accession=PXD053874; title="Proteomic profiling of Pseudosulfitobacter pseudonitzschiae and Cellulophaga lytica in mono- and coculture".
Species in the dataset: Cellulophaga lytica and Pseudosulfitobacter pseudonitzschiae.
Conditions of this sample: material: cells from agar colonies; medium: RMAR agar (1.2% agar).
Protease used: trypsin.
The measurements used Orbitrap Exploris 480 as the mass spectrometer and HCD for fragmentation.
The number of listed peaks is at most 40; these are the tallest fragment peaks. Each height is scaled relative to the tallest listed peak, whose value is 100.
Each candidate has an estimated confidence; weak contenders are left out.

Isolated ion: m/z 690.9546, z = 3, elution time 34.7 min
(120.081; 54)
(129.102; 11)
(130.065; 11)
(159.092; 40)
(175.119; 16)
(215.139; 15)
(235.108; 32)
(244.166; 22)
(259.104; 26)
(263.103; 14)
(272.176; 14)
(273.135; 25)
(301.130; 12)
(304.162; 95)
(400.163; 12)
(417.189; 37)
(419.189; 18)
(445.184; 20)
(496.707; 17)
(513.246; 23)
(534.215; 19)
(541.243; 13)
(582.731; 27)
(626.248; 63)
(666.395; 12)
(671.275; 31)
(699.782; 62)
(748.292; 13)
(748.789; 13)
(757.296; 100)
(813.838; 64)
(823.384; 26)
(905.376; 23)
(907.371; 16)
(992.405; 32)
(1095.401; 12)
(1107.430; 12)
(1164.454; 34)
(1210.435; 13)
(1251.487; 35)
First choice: GSNWLDFSGDSFSHDDER
Est. probability: 99%
PTMs: none
Theoretical neutral mass: 2069.8351 Da
Cleavages seen: 14 of 17
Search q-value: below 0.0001
Protein match: RagB/SusD domain-containing protein (Celly_0666, F0RB99)
Residues: 467-484
Species: Cellulophaga lytica
Measured neutral mass: 2069.842 Da
Residues whose order the peaks leave open: G1-N3, F12-S13
Assigned peaks:
(120.081; 54) <imm F>
(129.102; 11) <?>
(130.065; 11) <?>
(159.092; 40) <imm W>
(175.119; 16) <y1>
(215.139; 15) <?>
(235.108; 32) <int(FS)>
(244.166; 22) <?>
(259.104; 26) <b3>
(263.103; 14) <int(DF)>
(272.176; 14) <?>
(273.135; 25) <int(NW-28)>
(301.130; 12) <int(NW)>
(304.162; 95) <y2>
(400.163; 12) <?>
(417.189; 37) <a4>
(419.189; 18) <y3>
(445.184; 20) <b4>
(496.707; 17) <y8(2+)>
(513.246; 23) <?>
(534.215; 19) <y4>
(541.243; 13) <b5-17>
(582.731; 27) <y10(2+)>
(626.248; 63) <y11(2+)>
(666.395; 12) <?>
(671.275; 31) <y5>
(699.782; 62) <y12(2+)>
(748.292; 13) <y13-18(2+)>
(748.789; 13) <y13-17(2+)>
(757.296; 100) <y13(2+)>
(813.838; 64) <y14(2+)>
(823.384; 26) <?>
(905.376; 23) <y7>
(907.371; 16) <?>
(992.405; 32) <y8>
(1095.401; 12) <?>
(1107.430; 12) <y9>
(1164.454; 34) <y10>
(1210.435; 13) <?>
(1251.487; 35) <y11>